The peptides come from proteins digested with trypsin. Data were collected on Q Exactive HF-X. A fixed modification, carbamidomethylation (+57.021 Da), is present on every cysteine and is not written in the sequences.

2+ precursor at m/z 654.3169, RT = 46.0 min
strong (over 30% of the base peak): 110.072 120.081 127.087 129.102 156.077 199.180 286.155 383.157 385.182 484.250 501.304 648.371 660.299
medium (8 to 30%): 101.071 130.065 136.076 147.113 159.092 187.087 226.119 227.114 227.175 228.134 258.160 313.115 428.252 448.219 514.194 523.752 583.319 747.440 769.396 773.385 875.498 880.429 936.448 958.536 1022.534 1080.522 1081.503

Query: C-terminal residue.
The residue is lysine (K).

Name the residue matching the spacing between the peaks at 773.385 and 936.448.
Between the peaks lies a gap of 163.063, matching tyrosine (Y), for which the residue mass is 163.063.

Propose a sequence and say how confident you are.
1. GSVQYLPDWDK | 99%

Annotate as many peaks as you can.
imm(Q) = 101.071, y1-H2O+ = 129.102, imm(Y) = 136.076, y1+ = 147.113, imm(W) = 159.092, b3-H2O+ = 226.119, y3+ = 448.219, y8-H2O++ = 523.752, y5+ = 660.299, y6+ = 773.385, y7+ = 936.448